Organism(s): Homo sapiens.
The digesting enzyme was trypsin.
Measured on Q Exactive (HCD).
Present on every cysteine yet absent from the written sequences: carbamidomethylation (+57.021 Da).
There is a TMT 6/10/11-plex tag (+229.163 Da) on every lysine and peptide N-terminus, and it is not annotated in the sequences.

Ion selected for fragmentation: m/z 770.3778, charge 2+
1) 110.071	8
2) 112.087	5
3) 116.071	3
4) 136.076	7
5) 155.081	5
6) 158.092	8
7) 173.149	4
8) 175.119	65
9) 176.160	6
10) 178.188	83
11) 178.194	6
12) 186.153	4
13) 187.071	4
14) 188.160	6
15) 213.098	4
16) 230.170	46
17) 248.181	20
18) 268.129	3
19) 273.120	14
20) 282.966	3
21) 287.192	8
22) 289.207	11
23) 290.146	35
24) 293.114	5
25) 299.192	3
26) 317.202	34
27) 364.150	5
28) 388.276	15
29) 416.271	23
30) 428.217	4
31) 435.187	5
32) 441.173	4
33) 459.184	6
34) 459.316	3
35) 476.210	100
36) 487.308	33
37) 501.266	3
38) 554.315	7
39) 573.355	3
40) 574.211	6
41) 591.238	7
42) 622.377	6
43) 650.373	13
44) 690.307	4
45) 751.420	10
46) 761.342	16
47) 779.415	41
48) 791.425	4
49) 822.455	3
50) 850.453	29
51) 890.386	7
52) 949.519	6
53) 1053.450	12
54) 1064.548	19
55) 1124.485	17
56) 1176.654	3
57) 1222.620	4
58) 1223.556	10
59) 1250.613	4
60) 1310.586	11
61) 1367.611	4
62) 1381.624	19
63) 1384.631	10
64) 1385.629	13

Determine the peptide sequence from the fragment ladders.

The precursor m/z of 770.3778 at charge 2+ translates to a neutral mass of 1538.741 Da.

Here is the y series, read from the C-terminus and starting from water plus a proton (19.018):
y1 175.119: +156.101 = R
y2 290.146: +115.027 = D
y(n) 476.210: +186.064 = a gap, perhaps W, or A + D, or E + G
y(n) 591.238: +115.028 = D
y(n) 690.307: +99.069 = V
y(n) 761.342: +71.035 = A
y(n) 890.386: +129.044 = E
y(n) 1053.450: +163.064 = Y
y(n) 1124.485: +71.035 = A
y(n) 1223.556: +99.071 = V
The last y ion falls 316.19 short of MH+, which corresponds to S with the terminal +229.16

Starting from a proton (1.007), the b series reads from the N-terminus:
b1 317.202: +316.195 = S with the terminal +229.16
b2 416.271: +99.069 = V
b3 487.308: +71.037 = A
b4 650.373: +163.065 = Y
b5 779.415: +129.042 = E
b6 850.453: +71.038 = A
b7 949.519: +99.066 = V
b8 1064.548: +115.029 = D
b(n) 1250.613: +186.065 = a gap, perhaps W, or A + D, or E + G
Between the last b ion and the whole peptide (MH+ - H2O): 271.12 = a gap, perhaps D + R

These singly charged ions give only part of the sequence: SVAYEAVD[186.065 Da]DR.

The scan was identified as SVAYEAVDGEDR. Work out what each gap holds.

The gap of 186.065 is GE, calculated 186.064.
The whole peptide comes to 1538.742 Da, against 1538.741 measured.

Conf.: very strong
Peaks accounted for:
m/z 175.119: y1+ +R
m/z 290.146: y2+ +D
m/z 476.210: y4+ +GE
m/z 591.238: y5+ +D
m/z 690.307: y6+ +V
m/z 761.342: y7+ +A
m/z 890.386: y8+ +E
m/z 1053.450: y9+ +Y
m/z 1124.485: y10+ +A
m/z 1223.556: y11+ +V
m/z 317.202: b1+ +S
m/z 416.271: b2+ +V
m/z 487.308: b3+ +A
m/z 650.373: b4+ +Y
m/z 779.415: b5+ +E
m/z 850.453: b6+ +A
m/z 949.519: b7+ +V
m/z 1064.548: b8+ +D
m/z 1250.613: b10+ +GE
m/z 158.092: y1-NH3+
m/z 273.120: y2-NH3+
m/z 459.184: y4-NH3+
m/z 574.211: y5-NH3+
m/z 289.207: a1+
m/z 388.276: a2+
m/z 459.316: a3+
m/z 622.377: a4+
m/z 751.420: a5+
m/z 822.455: a6+
m/z 1222.620: a10+
m/z 187.071: internal-GE
m/z 293.114: internal-YE
m/z 364.150: internal-AYE
m/z 435.187: internal-AYEA
m/z 112.087: R-NH3 immonium
m/z 136.076: Y immonium
m/z 230.170: whole tag